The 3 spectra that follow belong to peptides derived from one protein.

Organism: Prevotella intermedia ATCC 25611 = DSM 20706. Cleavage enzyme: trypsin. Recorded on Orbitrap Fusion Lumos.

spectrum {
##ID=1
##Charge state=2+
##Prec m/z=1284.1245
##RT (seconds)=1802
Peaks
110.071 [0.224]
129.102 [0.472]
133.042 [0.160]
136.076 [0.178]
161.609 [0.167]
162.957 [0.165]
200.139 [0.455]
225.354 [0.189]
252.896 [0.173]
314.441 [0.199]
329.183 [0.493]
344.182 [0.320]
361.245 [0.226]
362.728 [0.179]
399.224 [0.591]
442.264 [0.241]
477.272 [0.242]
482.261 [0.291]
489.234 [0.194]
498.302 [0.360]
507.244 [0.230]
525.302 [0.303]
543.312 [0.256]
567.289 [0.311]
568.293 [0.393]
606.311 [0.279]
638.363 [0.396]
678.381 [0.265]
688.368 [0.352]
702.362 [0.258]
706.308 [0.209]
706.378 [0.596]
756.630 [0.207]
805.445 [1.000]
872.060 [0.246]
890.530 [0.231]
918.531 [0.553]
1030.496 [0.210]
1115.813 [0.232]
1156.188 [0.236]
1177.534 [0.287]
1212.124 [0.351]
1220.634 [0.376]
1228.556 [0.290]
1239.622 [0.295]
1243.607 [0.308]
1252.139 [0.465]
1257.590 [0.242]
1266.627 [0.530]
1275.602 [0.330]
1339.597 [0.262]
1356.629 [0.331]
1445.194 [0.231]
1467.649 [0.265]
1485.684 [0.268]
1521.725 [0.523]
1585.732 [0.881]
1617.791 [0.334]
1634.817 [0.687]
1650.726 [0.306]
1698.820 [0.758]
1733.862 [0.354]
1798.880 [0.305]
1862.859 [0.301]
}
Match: AKELTYVLTQQDM(ox)AEQGM(ox)HTIK
Match probability: 99%
Fragment matches: 110.071: imm. H, 129.102: y1-H2O, 136.076: imm. Y, 200.139: b2, 329.183: b3, 344.182: internal-ELT, 361.245: y3, 442.264: b4, 477.272: internal-LTYV, 498.302: y4, 507.244: internal-ELTY, 525.302: b5-H2O, 543.312: b5, 638.363: y6-CH4SO, 678.381: a6, 688.368: b6-H2O, 702.362: y6, 706.378: b6, 805.445: b7, 890.530: a8, 918.531: b8, 1030.496: y9, 1177.534: y10, 1228.556: y11-CH4SO, 1275.602: prec-NH3++, 1356.629: y12-CH4SO, 1585.732: y14-CH4SO, 1698.820: y15-CH4SO

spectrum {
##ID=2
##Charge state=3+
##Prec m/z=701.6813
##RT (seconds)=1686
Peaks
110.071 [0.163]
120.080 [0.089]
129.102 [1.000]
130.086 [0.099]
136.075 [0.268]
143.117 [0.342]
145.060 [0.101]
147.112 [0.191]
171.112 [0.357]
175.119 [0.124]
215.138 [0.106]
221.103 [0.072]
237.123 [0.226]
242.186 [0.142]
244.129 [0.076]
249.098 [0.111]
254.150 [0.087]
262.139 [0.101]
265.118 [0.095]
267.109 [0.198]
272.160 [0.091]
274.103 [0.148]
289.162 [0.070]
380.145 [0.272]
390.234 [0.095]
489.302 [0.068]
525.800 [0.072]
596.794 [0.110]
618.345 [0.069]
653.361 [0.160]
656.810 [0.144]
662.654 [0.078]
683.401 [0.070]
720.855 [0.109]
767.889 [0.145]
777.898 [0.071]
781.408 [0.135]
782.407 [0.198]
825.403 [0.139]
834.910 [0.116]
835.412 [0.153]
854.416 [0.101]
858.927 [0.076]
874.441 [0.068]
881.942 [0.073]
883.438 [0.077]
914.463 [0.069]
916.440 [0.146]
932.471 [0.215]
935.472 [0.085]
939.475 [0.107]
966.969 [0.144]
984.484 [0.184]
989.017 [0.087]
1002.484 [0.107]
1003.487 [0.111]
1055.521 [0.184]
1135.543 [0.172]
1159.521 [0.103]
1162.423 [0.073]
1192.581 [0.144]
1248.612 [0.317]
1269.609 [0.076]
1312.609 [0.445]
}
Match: VATYDLKPEM(ox)SAYEVKDK
Match probability: 99%
Fragment matches: 129.102: y1-H2O, 130.086: y1-NH3, 136.075: imm. Y, 143.117: a2, 147.112: y1, 171.112: b2, 244.129: y2-H2O, 254.150: b3-H2O, 262.139: y2, 272.160: b3, 380.145: internal-TYD, 390.234: y3, 489.302: y4, 618.345: y5, 656.810: y11++, 720.855: y12++, 781.408: y6, 834.910: y14++, 835.412: y7-NH3, 916.440: y15++, 939.475: y8, 966.969: y16++, 1002.484: y17++, 1248.612: y11-CH4SO, 1312.609: y11
Apparently also in the isolation window: KLTLDGATIHATSAHGLENR, 3+, precursor 702.37. Ions: 175.119: y1, 242.186: b2, 289.162: y2, 883.438: y8, 984.484: y9, 1055.521: y10, 1192.581: y11

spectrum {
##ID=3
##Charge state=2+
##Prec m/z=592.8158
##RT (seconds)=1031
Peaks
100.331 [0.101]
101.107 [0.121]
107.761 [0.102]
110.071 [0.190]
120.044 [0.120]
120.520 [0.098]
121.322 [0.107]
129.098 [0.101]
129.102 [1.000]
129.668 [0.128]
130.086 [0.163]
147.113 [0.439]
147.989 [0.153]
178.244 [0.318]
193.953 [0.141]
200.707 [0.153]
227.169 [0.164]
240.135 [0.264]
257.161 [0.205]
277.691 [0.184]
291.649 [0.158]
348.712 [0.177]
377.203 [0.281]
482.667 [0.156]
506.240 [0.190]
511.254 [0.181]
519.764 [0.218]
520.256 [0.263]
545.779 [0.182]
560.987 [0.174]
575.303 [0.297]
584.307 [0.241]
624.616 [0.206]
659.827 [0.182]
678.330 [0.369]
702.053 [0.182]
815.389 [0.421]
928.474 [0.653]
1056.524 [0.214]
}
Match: KQLHTAETEK
Match probability: 99%
Fragment matches: 101.107: a1, 110.071: imm. H, 129.102: y1-H2O, 130.086: y1-NH3, 147.113: y1, 240.135: b2-NH3, 257.161: b2, 377.203: y3, 506.240: y4, 511.254: b9-NH3++, 519.764: b9++, 520.256: y9-NH3++, 584.307: prec-NH3++, 678.330: y6, 815.389: y7, 928.474: y8, 1056.524: y9

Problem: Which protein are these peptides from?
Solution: 2,3-bisphosphoglycerate-independent phosphoglycerate mutase (gpmI, A0A2D3NC18).

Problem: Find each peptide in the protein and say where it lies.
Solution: AKELTYVLTQQDMAEQGMHTIK (259-280), KQLHTAETEK (320-329), VATYDLKPEMSAYEVKDK (358-375).

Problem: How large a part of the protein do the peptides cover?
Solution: covered=50; length=506 residues; coverage=10%